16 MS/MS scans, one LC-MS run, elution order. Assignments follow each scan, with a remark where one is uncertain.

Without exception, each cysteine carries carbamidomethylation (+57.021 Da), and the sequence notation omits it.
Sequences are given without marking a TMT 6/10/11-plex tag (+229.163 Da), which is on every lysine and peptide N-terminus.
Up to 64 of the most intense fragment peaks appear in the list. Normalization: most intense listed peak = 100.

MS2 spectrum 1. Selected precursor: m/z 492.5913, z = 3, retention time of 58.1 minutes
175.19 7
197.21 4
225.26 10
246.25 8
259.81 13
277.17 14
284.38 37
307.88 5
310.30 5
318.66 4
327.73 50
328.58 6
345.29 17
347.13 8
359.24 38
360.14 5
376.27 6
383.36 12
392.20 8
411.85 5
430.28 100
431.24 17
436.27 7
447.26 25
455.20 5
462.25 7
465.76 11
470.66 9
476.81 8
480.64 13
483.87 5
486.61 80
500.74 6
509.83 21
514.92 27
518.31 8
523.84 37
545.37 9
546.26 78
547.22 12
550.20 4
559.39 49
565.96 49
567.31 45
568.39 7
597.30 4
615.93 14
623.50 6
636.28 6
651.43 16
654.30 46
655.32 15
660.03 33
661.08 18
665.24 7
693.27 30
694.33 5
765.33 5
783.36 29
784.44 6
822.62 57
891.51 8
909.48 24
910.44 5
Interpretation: GCVFESHAIAR
Match probability: 99%
Other candidates: none found
Formula: C61[13C]4H103N18[15N]O18S | Precursor error: -2.2 ppm | Intensity explained: 70% | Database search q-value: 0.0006 | From protein: DNA helicase (PAPYR_5678, A0ABQ8ULA4) | Protein positions: 961-971 | Protein's organism: Paratrimastix pyriformis | Neutral mass: 1474.752 Da | Cleavage: one end was not made by the enzyme
Assigned peaks:
175.19 y1+
246.25 y2+
284.38 y5++
318.66 y6-H2O++
327.73 y6++
359.24 y3+
360.14 y3+ M+1
383.36 y7-H2O++
392.20 y7++
411.85 b5++
430.28 y4+
431.24 y4+ M+1
447.26 b2+
455.20 b6++
465.76 y8++
486.61 prec-H2O+++
514.92 b7-H2O++
518.31 a3+
523.84 b7++
546.26 b3+
547.22 b3+ M+1
559.39 b8++
567.31 y5+
568.39 y5+ M+1
615.93 b9++
651.43 b10++
654.30 y6+
655.32 y6+ M+1
693.27 b4+
694.33 b4+ M+1
783.36 y7+
784.44 y7+ M+1
909.48 b6+
910.44 b6+ M+1

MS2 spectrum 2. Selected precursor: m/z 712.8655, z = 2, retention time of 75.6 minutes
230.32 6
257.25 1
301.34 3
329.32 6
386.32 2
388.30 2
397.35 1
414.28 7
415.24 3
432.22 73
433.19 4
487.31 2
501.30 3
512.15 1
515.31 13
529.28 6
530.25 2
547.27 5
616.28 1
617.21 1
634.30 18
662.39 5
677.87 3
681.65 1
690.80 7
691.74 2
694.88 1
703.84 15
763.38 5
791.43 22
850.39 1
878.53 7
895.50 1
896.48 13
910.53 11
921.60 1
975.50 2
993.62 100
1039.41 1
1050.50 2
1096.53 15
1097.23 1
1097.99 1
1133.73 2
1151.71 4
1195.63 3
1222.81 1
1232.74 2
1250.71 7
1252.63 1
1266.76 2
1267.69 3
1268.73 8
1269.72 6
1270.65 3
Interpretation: VGEFESN(+0.98)GTVR
Match probability: 99%
Other candidates: none found
Formula: C58[13C]4H98N15[15N]O22 | Precursor error: +1.3 ppm | Intensity explained: 79% | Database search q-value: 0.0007 | From protein: Polymer-forming cytoskeletal family protein (PAPYR_5260, A0ABQ8UIC7) | Protein positions: 28-38 | Protein's organism: Paratrimastix pyriformis | Neutral mass: 1423.716 Da
Assigned peaks:
301.34 a1+
329.32 b1+
386.32 b2+
414.28 y4-H2O+
432.22 y4+
433.19 y4+ M+1
487.31 a3+
515.31 b3+
529.28 y5-H2O+
547.27 y5+
634.30 y6+
662.39 b4+
703.84 prec-H2O++
763.38 y7+
791.43 b5+
878.53 b6+
910.53 y8+
993.62 b7+
1050.50 b8+
1096.53 y10+
1133.73 b9-H2O+
1151.71 b9+
1250.71 b10+

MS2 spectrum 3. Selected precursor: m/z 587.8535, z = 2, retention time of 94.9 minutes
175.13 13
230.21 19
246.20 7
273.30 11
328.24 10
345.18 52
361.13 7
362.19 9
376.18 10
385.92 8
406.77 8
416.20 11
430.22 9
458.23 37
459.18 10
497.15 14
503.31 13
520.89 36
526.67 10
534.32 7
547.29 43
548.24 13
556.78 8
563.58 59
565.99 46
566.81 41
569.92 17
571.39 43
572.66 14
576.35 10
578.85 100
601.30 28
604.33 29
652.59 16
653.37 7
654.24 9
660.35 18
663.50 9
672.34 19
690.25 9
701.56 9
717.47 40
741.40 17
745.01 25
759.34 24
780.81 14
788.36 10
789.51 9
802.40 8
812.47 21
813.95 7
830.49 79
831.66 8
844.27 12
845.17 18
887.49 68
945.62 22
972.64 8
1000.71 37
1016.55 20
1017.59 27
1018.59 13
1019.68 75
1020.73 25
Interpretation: DLLTSAGLR
Match probability: 99%
Other candidates: none found
Formula: C48[13C]4H92N13[15N]O16 | Precursor error: +0.4 ppm | Intensity explained: 44% | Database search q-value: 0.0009 | From protein: 6-deoxyerythronolide-B synthase EryA1 (PAPYR_2110, A0ABQ8UUU9) | Protein positions: 2906-2914 | Protein's organism: Paratrimastix pyriformis | Neutral mass: 1173.692 Da | Cleavage: one end was not made by the enzyme
Assigned peaks:
175.13 y1+
345.18 y3+ or b1+
416.20 y4+
430.22 a2+
458.23 b2+
459.18 b2+ M+1
503.31 y5+
571.39 b3+
578.85 prec-H2O++
604.33 y6+
672.34 b4+
717.47 y7+
741.40 b5-H2O+
759.34 b5+
802.40 a6+
812.47 b6-H2O+ or y8-H2O+
830.49 y8+
831.66 y8+ M+1
887.49 b7+
1000.71 b8+

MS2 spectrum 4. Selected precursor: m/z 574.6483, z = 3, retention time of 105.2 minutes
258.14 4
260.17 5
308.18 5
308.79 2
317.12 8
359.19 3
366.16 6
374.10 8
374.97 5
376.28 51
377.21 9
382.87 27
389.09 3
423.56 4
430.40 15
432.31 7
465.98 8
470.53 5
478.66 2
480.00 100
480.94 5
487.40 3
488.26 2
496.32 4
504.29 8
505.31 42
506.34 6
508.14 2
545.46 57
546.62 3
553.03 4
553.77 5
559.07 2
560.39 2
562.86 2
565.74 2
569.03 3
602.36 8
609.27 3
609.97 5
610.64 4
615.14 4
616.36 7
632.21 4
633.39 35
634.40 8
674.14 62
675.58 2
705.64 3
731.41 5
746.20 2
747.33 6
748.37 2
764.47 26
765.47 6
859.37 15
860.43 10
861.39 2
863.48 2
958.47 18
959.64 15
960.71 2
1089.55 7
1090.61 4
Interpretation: AMGIEQVMQQ(+0.98)K
Match probability: 98%
Other candidates: none found
Formula: C68[13C]8H130N16[15N]2O22S2 | Precursor error: -1.6 ppm | Intensity explained: 77% | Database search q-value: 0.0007 | From protein: Eukaryotic translation initiation factor 5A (PAPYR_5314, A0ABQ8UHU4) | Protein positions: 148-158 | Protein's organism: Paratrimastix pyriformis | Neutral mass: 1720.923 Da
Assigned peaks:
317.12 y3++
366.16 b5++
376.28 y1+
377.21 y1+ M+1
382.87 y4++
430.40 b6++
480.00 b7++
496.32 y6++
505.31 y2+
506.34 y2+ M+1
545.46 b8++
602.36 b4+
616.36 y3-NH3+
633.39 y3+
634.40 y3+ M+1
674.14 b10++
731.41 b5+
764.47 y4+
765.47 y4+ M+1
859.37 b6+
860.43 b6+ M+1
863.48 y5+
958.47 b7+
1089.55 b8+
1090.61 b8+ M+1

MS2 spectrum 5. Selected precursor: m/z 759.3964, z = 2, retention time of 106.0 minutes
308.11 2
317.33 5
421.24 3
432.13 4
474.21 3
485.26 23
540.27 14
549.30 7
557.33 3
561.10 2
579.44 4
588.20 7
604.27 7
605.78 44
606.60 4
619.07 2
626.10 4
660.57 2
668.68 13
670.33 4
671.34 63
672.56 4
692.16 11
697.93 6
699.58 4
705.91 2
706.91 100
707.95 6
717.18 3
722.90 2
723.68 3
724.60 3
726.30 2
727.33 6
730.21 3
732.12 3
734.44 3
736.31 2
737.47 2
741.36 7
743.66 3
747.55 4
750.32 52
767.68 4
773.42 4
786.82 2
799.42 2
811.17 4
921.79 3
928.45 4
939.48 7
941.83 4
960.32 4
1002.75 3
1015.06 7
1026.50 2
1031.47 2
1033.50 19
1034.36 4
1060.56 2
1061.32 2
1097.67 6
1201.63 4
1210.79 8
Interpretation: SPAPGGGSVSALMAS
Match probability: 90%
Other candidates: none found
Formula: C61[13C]4H109N16[15N]O22S | Precursor error: +1.6 ppm | Intensity explained: 26% | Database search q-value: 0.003 | From protein: Formimidoyltransferase-cyclodeaminase (PAPYR_10839, A0ABQ8U6W1) | Protein positions: 348-362 | Protein's organism: Paratrimastix pyriformis | Neutral mass: 1516.778 Da | Cleavage: one end was not made by the enzyme
Assigned peaks:
308.11 y3+
317.33 b1+
421.24 y4+
474.21 y5-H2O+
485.26 b3+
579.44 y6+
750.32 prec-H2O++
939.48 b9+
1026.50 b10+
1033.50 y12+
1034.36 y12+ M+1
1097.67 b11+
1201.63 y14+
1210.79 b12+

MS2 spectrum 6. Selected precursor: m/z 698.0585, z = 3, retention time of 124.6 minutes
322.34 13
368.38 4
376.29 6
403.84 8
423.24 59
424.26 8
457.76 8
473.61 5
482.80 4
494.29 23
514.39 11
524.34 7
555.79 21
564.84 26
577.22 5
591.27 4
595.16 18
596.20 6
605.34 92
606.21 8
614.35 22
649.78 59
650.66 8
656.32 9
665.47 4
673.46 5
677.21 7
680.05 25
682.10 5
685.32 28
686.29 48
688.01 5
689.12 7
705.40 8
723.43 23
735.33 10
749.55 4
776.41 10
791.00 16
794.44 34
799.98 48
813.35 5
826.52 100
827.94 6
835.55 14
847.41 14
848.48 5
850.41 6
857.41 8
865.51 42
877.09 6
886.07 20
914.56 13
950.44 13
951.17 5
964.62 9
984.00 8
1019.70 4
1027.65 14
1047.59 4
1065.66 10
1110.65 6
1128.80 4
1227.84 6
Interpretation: VTALN(+0.98)GAGLTVAAQTATFR
Match probability: 90%
Other candidates: none found
Formula: C89[13C]4H155N24[15N]O29 | Precursor error: +0.5 ppm | Intensity explained: 76% | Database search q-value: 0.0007 | From protein: DNA double-strand break repair Rad50 ATPase (PAPYR_7338, A0ABQ8UHA0) | Protein positions: 475-493 | Protein's organism: Paratrimastix pyriformis | Neutral mass: 2091.154 Da
Assigned peaks:
322.34 y2+
423.24 y3+
424.26 y3+ M+1
482.80 y9++
494.29 y4+
514.39 b9++
524.34 y10-H2O++
555.79 b10-H2O++
564.84 b10++
605.34 b11-H2O++
614.35 b4+ or b11++
649.78 b12++
673.46 y14-H2O++
685.32 b13++
705.40 y6-H2O+
723.43 y6+
749.55 b14++
776.41 y7-H2O+
791.00 b15-H2O++
794.44 y7+
799.98 b15++
826.52 b16-H2O++
835.55 b16++
847.41 y8-H2O+
857.41 b7+
865.51 y8+
877.09 b17-H2O++
886.07 b17++
914.56 b8+
964.62 y9+
1027.65 b9+
1047.59 y10-H2O+
1065.66 y10+
1110.65 b10-H2O+
1128.80 b10+
1227.84 b11+

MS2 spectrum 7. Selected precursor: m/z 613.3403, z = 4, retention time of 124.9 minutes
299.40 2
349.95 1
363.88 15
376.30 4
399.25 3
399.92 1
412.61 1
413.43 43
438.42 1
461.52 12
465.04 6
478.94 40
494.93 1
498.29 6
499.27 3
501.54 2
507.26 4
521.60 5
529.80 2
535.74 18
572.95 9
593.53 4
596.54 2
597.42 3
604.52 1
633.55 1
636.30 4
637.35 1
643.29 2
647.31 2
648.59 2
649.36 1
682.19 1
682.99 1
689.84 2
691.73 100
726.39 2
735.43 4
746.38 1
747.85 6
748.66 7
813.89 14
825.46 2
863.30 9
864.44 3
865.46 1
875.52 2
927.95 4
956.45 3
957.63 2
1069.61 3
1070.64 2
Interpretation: MHVEVMIPVLAHEVEMK
Match probability: 99%
Other candidates: none found
Formula: C104[13C]8H186N24[15N]2O28S3 | Precursor error: +0.8 ppm | Intensity explained: 84% | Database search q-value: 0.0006 | From protein: Pyruvate, phosphate dikinase (PPDK, A0SNX6) | Protein positions: 695-711 | Protein's organism: Paratrimastix pyriformis | Neutral mass: 2449.332 Da | Cleavage: one end was not made by the enzyme
Assigned peaks:
363.88 b4++
376.30 y1+
413.43 b5++
461.52 y10+++
478.94 b6++
498.29 b2+
507.26 y2+
535.74 b7++
572.95 b13+++
593.53 y8++
597.42 b3+
636.30 y3+
637.35 y3+ M+1
691.73 y10++
726.39 b4+
735.43 y4+
747.85 y11++
813.89 y12++
863.30 y13++
927.95 y14++
956.45 b6+
957.63 b6+ M+1
1069.61 b7+
1070.64 b7+ M+1

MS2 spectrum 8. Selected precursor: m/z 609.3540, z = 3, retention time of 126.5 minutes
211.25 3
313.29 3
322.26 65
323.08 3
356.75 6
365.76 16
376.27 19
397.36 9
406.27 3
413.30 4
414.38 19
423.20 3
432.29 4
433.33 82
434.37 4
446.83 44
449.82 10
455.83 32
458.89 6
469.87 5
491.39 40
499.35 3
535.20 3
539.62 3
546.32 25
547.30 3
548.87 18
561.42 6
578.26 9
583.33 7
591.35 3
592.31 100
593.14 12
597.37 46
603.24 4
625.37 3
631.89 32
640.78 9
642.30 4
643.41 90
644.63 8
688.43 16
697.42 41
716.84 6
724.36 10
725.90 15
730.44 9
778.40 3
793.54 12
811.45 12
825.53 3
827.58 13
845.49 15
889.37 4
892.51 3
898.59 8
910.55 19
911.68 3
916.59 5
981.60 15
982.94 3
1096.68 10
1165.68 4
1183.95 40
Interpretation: AIFYSVADSPLGK
Match probability: 99%
Other candidates: none found
Formula: C80[13C]8H138N16[15N]2O23 | Precursor error: +0.6 ppm | Intensity explained: 79% | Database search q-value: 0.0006 | From protein: ornithine carbamoyltransferase (PAPYR_1385, A0ABQ8UXT3) | Protein positions: 68-80 | Protein's organism: Paratrimastix pyriformis | Neutral mass: 1825.040 Da | Cleavage: one end was not made by the enzyme
Assigned peaks:
322.26 y4++
365.76 y5++
376.27 y1+
414.38 b2+ or y6-H2O++
423.20 y6++
433.33 y2+
434.37 y2+ M+1
446.83 b6-H2O++
449.82 y7-H2O++
455.83 b6++
458.89 y7++
491.39 b7++
499.35 y8-H2O++
546.32 y3+
547.30 y3+ M+1
548.87 b8++
561.42 b3+
583.33 b9-H2O++
592.31 b9++
631.89 b10-H2O++
640.78 b10++
643.41 y4+
688.43 b11-H2O++
697.42 b11++
724.36 b4+
725.90 b12++
730.44 y5+
793.54 b5-H2O+
811.45 b5+
845.49 y6+
892.51 b6-H2O+
910.55 b6+
911.68 b6+ M+1
916.59 y7+
981.60 b7+
1096.68 b8+
1165.68 b9-H2O+

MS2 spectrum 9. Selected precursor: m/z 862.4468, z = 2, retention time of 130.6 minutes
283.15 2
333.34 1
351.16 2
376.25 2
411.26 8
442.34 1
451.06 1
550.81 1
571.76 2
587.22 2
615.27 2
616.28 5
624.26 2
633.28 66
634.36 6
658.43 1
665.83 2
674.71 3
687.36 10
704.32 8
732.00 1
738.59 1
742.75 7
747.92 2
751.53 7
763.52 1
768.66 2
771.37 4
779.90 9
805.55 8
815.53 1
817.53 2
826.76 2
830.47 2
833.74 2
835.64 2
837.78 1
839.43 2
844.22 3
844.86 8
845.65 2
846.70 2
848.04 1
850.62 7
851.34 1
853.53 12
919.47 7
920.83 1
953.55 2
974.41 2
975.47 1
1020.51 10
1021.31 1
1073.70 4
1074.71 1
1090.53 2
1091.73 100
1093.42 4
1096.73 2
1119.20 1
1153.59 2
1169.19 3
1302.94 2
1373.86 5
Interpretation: VIESFNTAPNAQGF
Match probability: 99%
Other candidates: none found
Formula: C75[13C]4H119N18[15N]O24 | Precursor error: +0.6 ppm | Intensity explained: 64% | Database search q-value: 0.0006 | From protein: Histidine ammonia-lyase (PAPYR_117, A0ABQ8UWS1) | Protein positions: 803-816 | Protein's organism: Paratrimastix pyriformis | Neutral mass: 1722.879 Da | Cleavage: one end was not made by the enzyme
Assigned peaks:
616.28 y6-NH3+
633.28 y6+
634.36 y6+ M+1
687.36 y7-NH3+
704.32 y7+
805.55 b5+ or y8+
853.53 prec-H2O++
1020.51 b7+
1073.70 b8-H2O+
1091.73 b8+
1153.59 y11+
1373.86 b11+

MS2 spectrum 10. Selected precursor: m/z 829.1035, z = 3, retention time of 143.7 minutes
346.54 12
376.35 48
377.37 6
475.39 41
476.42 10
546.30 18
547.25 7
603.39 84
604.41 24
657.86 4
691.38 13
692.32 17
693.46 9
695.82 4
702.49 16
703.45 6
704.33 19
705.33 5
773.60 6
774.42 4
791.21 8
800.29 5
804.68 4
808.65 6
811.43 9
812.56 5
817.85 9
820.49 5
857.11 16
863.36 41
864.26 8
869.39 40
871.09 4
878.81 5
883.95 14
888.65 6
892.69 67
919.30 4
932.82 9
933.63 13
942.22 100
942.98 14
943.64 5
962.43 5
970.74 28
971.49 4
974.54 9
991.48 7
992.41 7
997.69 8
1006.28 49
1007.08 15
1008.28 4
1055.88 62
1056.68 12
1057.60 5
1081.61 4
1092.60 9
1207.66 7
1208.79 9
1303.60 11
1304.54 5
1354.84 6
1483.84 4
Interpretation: Q(+0.98)MTISSLTDFENDAVGAVK
Match probability: 95%
Other candidates: none found
Formula: C102[13C]8H179N23[15N]2O37S | Precursor error: +2.5 ppm | Intensity explained: 62% | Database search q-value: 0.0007 | From protein: Uncharacterized protein (PAPYR_6508, A0ABQ8UHC5) | Protein positions: 142-160 | Protein's organism: Paratrimastix pyriformis | Neutral mass: 2484.289 Da
Assigned peaks:
376.35 y1+
377.37 y1+ M+1
475.39 y2+
476.42 y2+ M+1
546.30 y3+
547.25 y3+ M+1
603.39 y4+
702.49 y5+
703.45 y5+ M+1
704.33 b4+
705.33 b4+ M+1
773.60 y6+
804.68 y13++
857.11 b13++
888.65 y7+
892.69 b14++
942.22 b15++
970.74 b16++
974.54 b7-NH3+
991.48 b7+
1006.28 b17++
1055.88 b18++
1092.60 b8+
1207.66 b9+
1483.84 b11+

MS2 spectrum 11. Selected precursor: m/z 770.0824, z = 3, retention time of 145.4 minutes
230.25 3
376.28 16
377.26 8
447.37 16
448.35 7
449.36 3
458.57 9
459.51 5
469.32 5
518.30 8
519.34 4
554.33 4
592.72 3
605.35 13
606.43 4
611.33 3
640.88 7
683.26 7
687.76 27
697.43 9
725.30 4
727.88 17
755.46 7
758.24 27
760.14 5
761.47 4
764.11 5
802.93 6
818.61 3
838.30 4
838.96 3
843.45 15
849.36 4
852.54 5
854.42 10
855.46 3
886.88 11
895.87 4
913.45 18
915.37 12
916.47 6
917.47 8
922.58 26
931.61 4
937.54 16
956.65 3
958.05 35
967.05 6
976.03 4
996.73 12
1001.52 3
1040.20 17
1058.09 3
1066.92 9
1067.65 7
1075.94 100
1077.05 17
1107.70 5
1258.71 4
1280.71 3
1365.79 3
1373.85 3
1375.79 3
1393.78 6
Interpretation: not identified
Neutral mass: 2307.225 Da

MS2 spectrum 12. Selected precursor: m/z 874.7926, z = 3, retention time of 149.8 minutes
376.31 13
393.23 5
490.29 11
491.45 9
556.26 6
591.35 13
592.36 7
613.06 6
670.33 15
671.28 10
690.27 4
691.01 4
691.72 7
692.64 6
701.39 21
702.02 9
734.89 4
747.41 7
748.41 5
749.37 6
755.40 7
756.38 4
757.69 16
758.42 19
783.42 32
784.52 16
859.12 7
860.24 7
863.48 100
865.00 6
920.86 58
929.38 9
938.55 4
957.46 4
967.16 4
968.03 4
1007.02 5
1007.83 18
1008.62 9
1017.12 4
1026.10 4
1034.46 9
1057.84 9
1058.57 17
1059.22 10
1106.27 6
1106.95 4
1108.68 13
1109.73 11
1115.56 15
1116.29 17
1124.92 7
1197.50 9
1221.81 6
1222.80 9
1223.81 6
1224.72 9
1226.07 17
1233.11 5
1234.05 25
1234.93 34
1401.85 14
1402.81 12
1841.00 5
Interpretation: YYNIPVEIPAGFEMGVTNK with a sodium ion in place of a proton (+21.982 Da); the site is not settled
Match probability: 90%
Other candidates: none found
From protein: DNA helicase (PAPYR_5678, A0ABQ8ULA4) | Protein positions: 922-940 | Protein's organism: Paratrimastix pyriformis | Neutral mass: 2621.356 Da
Assigned peaks:
376.31 y1+
393.23 b1+
490.29 y2+
556.26 b2+
591.35 y3+
670.33 b3+
701.39 y11++
747.41 y5+
755.40 a4+
757.69 y12++
783.42 b4+
784.52 b4+ M+1
920.86 y15++
929.38 b14-H2O++
938.55 b14++
967.16 b15++
1034.46 y17++
1108.68 b7+
1109.73 b7+ M+1
1115.56 y18++
1221.81 b8+
1401.85 y11+
1402.81 y11+ M+1

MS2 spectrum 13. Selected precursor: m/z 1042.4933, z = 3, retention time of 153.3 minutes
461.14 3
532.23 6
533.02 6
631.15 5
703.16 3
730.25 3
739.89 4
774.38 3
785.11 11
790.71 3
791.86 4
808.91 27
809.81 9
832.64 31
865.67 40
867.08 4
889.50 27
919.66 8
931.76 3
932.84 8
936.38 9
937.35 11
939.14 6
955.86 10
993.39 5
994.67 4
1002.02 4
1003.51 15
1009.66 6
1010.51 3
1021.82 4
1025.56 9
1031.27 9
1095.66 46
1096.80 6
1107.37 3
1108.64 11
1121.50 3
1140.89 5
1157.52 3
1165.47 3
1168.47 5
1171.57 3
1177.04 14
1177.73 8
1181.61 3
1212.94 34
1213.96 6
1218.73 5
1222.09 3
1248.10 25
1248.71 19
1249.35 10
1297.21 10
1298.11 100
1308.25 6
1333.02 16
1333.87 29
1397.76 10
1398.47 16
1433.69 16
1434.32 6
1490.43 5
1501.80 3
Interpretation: YAQ(+0.98)VVPEMTDHPDYEAIYAAVAEANQ
Match probability: 65%
Other candidates: none found
Neutral mass: 3124.458 Da
Assigned peaks:
461.14 y4+
532.23 y5+
631.15 y6+
936.38 y9+
1003.51 b15++
1031.27 y10-H2O+
1095.66 b17++
1177.04 b18++
1212.94 b19++
1248.10 b20++
1298.11 b21++
1333.02 b22++
1397.76 b23++

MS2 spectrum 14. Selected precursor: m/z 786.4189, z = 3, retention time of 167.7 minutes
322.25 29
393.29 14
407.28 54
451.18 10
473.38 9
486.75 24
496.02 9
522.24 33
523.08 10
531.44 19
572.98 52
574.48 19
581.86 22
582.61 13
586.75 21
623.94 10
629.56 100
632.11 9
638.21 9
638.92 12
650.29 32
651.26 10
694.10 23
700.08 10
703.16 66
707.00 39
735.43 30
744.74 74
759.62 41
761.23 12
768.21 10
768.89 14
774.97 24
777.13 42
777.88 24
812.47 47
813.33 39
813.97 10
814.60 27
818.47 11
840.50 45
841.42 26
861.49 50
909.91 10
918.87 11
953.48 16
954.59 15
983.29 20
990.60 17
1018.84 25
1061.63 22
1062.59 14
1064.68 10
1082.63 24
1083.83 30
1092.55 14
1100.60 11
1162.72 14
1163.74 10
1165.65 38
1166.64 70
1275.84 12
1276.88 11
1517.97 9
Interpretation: FAQLETAATLELW(+3.99)QEAFR
Match probability: 40%
Other candidates: none found
Neutral mass: 2356.235 Da
Assigned peaks:
322.25 y2+
393.29 y3+
522.24 y4+
523.08 y4+ M+1
572.98 b9-H2O++
581.86 b9++
629.56 b10-H2O++
650.29 y5+
651.26 y5+ M+1
694.10 b11-H2O++
703.16 b11++
759.62 b12++
818.47 b5+
840.50 y6+
841.42 y6+ M+1
918.87 b14++
953.48 y7+
983.29 b15++
990.60 b7+
1018.84 b16++
1061.63 b8+
1062.59 b8+ M+1
1082.63 y8+
1092.55 b17++
1162.72 b9+
1163.74 b9+ M+1
1275.84 b10+
1276.88 b10+ M+1
1517.97 b12+

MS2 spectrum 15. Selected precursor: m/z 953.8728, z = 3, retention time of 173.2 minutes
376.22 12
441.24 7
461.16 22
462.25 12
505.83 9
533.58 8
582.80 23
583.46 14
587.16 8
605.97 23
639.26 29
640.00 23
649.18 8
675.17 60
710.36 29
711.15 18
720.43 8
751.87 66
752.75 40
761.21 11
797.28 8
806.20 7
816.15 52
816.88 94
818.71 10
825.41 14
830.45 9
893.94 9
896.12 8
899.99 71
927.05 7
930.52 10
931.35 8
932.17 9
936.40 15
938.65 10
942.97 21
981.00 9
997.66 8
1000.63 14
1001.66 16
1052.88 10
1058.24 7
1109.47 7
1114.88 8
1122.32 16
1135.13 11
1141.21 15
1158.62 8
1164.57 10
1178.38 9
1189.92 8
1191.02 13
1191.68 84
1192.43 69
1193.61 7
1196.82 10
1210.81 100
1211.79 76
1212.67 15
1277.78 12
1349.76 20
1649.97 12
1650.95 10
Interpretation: ELN(+0.98)SYVEVLAATEPLTPALIEK
Match probability: 85%
Other candidates: none found
Formula: C125[13C]8H217N25[15N]2O41 | Precursor error: +1.1 ppm | Intensity explained: 43% | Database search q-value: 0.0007 | From protein: Ubiquitin-activating enzyme E1 1 (PAPYR_214, A0ABQ8UWM5) | Protein positions: 104-125 | Protein's organism: Paratrimastix pyriformis | Neutral mass: 2858.597 Da
Assigned peaks:
376.22 y1+
587.16 b3+
605.97 y9++
675.17 b10++
710.36 b11++
751.87 b12-H2O++
761.21 b12++
816.88 b13-H2O++
825.41 b13++
930.52 b15++
936.40 b6+
981.00 b16++
1000.63 y7+
1164.57 b8+
1178.38 b20++
1210.81 y9+
1211.79 y9+ M+1
1277.78 b9+
1649.97 b13+
1650.95 b13+ M+1

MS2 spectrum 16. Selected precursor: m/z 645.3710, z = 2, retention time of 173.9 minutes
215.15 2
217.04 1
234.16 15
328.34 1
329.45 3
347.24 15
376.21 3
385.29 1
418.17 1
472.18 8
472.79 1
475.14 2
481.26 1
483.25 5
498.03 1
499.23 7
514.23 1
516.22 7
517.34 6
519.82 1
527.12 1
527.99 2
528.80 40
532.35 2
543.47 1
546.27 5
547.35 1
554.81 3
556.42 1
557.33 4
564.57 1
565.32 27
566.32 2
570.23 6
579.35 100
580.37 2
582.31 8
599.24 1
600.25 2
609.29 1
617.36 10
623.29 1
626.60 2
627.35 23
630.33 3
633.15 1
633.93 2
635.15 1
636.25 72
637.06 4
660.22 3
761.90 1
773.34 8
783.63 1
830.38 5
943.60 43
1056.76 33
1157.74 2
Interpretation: LMDALGLLTN
Match probability: 99%
Other candidates: none found
Formula: C54[13C]4H101N12[15N]O17S | Precursor error: +0.8 ppm | Intensity explained: 41% | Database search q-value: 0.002 | From protein: Citrate lyase alpha chain (PAPYR_9652, A0ABQ8U7X2) | Protein positions: 282-291 | Protein's organism: Paratrimastix pyriformis | Neutral mass: 1288.727 Da | Cleavage: one end was not made by the enzyme
Assigned peaks:
234.16 y2+
347.24 y3+
499.23 y5-H2O+
630.33 y6+
636.25 prec-H2O++
660.22 b4+
773.34 b5+
830.38 b6+
943.60 b7+
1056.76 b8+
1157.74 b9+

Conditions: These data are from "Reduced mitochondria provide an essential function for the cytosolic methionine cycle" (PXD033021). Sample: Paratrimastix pyriformis. Recorded for this sample: material: cells; tmt channels: differential centrifugation subcellular fractions (LOPIT). Proteolysis: trypsin. Instrument: Orbitrap Fusion; fragmentation: CID. Expect fragment mass errors of up to 0.5 m/z.